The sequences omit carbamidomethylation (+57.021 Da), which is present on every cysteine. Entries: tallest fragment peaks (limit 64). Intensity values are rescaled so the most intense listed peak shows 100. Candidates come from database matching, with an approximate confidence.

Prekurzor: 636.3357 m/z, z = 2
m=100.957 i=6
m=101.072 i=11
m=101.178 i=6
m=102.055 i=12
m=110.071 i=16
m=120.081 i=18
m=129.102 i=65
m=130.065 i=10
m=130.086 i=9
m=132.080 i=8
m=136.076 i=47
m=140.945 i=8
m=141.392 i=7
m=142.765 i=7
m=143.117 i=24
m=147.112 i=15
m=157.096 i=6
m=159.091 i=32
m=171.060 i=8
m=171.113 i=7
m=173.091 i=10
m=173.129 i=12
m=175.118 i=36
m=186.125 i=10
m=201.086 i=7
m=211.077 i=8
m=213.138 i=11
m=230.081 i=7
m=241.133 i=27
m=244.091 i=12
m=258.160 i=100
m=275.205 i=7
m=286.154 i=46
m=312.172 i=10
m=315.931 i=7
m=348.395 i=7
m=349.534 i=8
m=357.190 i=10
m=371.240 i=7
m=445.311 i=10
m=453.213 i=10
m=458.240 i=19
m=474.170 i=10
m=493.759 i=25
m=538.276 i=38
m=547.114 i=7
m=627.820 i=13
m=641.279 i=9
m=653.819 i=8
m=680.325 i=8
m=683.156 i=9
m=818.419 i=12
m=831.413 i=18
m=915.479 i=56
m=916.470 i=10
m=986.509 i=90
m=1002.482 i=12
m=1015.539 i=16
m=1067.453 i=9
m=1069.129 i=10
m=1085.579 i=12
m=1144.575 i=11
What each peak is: 147.112 (y1) | 275.205 (y2) | 445.311 (y4) | 818.419 (y7) | 915.479 (y8) | 458.240 (y8^2+) | 986.509 (y9) | 493.759 (y9^2+) | 1085.579 (y10) | 286.154 (b2) | 357.190 (b3) | 129.102 (y1-18) | 130.086 (y1-17) | 258.160 (a2) | 627.820 (precursor-17^2+) | 143.117 (int. VA-28) | 171.113 (int. VA) | 641.279 (int. PDEEGL) | 102.055 (E immonium) | 159.091 (W immonium)
Candidate peptides:
* WVAPDEEGLKK: confident
Modifications: none
Chemical formula: C58H90N14O18
Mass error: +0.9 ppm
Matched intensity: 53%
Bonds covered: 7 of 10
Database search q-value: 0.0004
Source protein: Flap endonuclease 1 (AXG93_2556s1090, A0A176VD42)
Position in protein: 300-310
Precursor neutral mass: 1270.657 Da

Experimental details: The biological material was derived from Marchantia polymorpha. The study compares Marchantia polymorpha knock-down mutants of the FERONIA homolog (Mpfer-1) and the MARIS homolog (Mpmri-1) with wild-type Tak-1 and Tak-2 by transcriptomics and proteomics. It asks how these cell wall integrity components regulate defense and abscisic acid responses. Sample conditions: run type: fraction series; material: thallus with rhizoids; pooled conditions: Tak-1, Tak-2, Mpfer-1, Mpmri-1; extract: strong cation exchange fractionation; fraction: SCX fraction 7. Cleavage enzyme: trypsin. Fragmentation by HCD; spectra measured on Q Exactive Plus.